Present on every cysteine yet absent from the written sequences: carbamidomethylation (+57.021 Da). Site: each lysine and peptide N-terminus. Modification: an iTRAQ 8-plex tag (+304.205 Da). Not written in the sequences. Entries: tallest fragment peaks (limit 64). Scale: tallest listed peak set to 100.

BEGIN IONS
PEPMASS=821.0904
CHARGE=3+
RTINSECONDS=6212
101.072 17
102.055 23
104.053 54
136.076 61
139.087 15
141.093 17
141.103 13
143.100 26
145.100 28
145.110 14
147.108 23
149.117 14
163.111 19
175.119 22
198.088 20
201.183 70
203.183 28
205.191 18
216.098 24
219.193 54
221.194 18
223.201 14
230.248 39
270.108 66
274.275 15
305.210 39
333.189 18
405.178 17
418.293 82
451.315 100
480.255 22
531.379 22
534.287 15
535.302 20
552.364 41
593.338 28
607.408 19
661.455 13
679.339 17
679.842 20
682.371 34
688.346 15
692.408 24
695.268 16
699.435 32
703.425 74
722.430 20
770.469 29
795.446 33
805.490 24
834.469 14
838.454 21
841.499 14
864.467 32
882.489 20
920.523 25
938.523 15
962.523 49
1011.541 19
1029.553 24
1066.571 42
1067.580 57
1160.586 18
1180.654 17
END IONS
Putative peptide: ILGDMQPGDYFDLVLFGTR (prob. 99%)
Modified residues: only the fixed ones; Theoretical neutral mass: 2460.2666 Da; Share of listed intensity explained: 39%; Bond coverage: 13 of 18; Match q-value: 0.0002; Organism: Homo sapiens; Measured neutral mass: 2460.249 Da; Order not shown by the fragments: G3-D4, P7-Y10, G17-T18
Ion assignments: Imm-Q 101.072; Imm-M 104.053; Imm-Y 136.076; y1 175.119; int PGD 270.108; tag ion 305.210; y3 333.189; b1 418.293; y4 480.255; b2 531.379; y9²⁺ 534.287; y5 593.338; y6 692.408; int PGDYFD 695.268; b4 703.425; y7 805.490; b5 834.469; y8 920.523; b6 962.523; y9 1067.580

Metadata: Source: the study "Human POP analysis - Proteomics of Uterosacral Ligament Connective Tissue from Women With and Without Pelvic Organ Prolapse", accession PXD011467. The sample under study is from Homo sapiens. Experimental condition: material: uterosacral ligament connective tissue. The protease here was trypsin. Source instrument: Q Exactive.